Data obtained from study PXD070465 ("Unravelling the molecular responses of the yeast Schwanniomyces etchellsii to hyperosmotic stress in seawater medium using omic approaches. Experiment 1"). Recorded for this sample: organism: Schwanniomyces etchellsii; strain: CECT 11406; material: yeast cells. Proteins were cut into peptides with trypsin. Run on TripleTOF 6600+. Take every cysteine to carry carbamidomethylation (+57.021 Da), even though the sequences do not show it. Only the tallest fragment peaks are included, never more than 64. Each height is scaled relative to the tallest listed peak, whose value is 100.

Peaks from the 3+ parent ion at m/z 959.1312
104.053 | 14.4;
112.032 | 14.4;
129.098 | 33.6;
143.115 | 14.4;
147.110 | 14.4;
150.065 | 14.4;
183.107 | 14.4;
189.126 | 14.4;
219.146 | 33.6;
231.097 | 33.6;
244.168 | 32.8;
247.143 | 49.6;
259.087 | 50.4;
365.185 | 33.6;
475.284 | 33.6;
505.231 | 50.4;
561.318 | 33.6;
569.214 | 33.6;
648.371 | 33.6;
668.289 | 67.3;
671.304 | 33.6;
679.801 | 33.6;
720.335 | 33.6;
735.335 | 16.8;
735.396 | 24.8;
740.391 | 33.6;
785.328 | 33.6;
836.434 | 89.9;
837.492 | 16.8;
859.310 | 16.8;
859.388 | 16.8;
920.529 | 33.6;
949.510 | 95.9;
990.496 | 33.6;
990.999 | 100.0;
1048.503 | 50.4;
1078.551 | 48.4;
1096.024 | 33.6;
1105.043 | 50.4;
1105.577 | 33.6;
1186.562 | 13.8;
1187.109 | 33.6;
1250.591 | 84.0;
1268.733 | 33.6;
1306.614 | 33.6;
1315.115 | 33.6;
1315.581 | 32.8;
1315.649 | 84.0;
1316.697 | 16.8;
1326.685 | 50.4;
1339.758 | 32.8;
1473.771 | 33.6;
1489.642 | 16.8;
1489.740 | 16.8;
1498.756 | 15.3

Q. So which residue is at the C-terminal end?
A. The residue is lysine (K).

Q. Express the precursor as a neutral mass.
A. (m/z − 1.00728) × 3 = 2874.372 Da.

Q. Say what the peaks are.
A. 219.146 a2, 231.097 TE internal, 247.143 b2, 505.231 b4, 561.318 y5, 668.289 b5, 735.396 y7, 836.434 y8, 949.510 y9, 990.496 y18^2+, 1078.551 y10, 1096.024 y20-NH3^2+, 1250.591 y22^2+, 1306.614 b23-H2O^2+, 1315.115 y23^2+, 1315.581 b23^2+, 1326.685 y12, 1473.771 y13

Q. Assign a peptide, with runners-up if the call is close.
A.
1. VFEEYLDPASHNFFTEITSSISDVK [0.99]

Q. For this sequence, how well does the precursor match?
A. The calculated m/z equals 959.1273; accordingly, the error equals +4.1 ppm.

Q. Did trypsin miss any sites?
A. Zero missed sites.

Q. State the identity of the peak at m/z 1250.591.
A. m/z 1250.591 = y22^2+; the last 22 residues (EYLDPASHNFFTEITSSISDVK), charge 2+.